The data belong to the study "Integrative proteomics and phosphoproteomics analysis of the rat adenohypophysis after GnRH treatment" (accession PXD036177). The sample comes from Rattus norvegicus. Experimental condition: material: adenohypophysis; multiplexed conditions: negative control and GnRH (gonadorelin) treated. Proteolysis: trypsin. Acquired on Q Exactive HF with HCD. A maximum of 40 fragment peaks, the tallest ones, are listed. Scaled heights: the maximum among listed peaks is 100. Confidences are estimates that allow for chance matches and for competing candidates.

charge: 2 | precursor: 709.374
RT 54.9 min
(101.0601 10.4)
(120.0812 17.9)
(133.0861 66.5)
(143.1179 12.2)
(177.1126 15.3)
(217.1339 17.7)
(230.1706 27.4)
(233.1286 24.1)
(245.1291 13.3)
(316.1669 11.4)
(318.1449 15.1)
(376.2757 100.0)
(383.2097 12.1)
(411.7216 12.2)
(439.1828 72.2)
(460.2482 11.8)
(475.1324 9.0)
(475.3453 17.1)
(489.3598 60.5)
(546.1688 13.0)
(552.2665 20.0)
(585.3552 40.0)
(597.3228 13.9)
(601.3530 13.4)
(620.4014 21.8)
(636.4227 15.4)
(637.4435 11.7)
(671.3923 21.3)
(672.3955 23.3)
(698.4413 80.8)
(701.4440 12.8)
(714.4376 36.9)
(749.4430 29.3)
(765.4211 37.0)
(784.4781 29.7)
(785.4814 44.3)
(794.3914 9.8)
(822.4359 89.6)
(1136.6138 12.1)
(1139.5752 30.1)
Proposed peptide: (tmt)-FYGPAGPYGIF (prob. 75%)
Measured neutral mass: 1416.733 Da
Annotated peaks: 120.08 [Imm-F], 230.17 [whole tag], 597.32 [b3], 765.42 [b5], 822.44 [b6], 1139.58 [b9]